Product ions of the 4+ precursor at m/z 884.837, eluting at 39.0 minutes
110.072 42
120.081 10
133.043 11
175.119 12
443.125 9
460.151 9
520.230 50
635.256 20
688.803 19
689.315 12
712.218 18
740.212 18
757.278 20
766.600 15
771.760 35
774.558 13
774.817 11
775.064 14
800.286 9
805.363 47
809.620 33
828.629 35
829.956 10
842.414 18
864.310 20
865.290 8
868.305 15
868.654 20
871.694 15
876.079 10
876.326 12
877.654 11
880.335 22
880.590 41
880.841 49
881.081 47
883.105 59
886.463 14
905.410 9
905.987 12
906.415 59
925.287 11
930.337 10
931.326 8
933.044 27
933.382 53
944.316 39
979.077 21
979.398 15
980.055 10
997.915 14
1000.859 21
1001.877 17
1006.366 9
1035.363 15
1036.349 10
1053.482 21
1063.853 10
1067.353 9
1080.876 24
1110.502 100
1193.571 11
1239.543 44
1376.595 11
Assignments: imm. H = 110.072, imm. F = 120.081, imm. C(cam) = 133.043, y1 = 175.119, b4 = 443.125, internal-PSDC[+57.0215] = 460.151, y4 = 520.230, y5 = 635.256, y12 2+ = 688.803, a6 = 712.218, b6 = 740.212, b19 3+ = 766.600, b13 2+ = 771.760, y7 = 805.363, b20 3+ = 809.620, b21 3+ = 828.629, b15 2+ = 864.310, b22 3+ = 877.654, p-H2O 4+ = 880.335, p-NH3 4+ = 880.590, p-NH3 4+ 13C = 880.841, y8 = 906.415, b8 = 925.287, b24 3+ = 930.337, y24 3+ = 933.044, y24 3+ 13C = 933.382, b16 2+ = 944.316, y17 2+ = 997.915, b17 2+ = 1000.859, b26 3+ = 1006.366, y9 = 1053.482, b18 2+ = 1080.876, y10 = 1110.502, y11 = 1239.543, y12 = 1376.595
Potential peptides:
1. C[+39.9949]PSDC[+57.0215]HGQGRC[+57.0215]EDGQC[+57.0215]IC[+57.0215]HEGFTGLDC[+57.0215]GQR, 70%
2. other, 30%

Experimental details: Sample species: Mus musculus. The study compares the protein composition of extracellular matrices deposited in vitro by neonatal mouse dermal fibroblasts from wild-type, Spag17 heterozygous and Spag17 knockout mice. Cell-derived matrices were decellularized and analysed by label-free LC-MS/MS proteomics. Conditions of this sample: material: extracellular matrix deposited by neonatal dermal fibroblasts; genotype: wild type; extract: decellularized matrix, urea solubilized, deglycosylated, Lys-C/trypsin digest. The protease here was trypsin. Instrument for these spectra: LTQ Orbitrap Velos.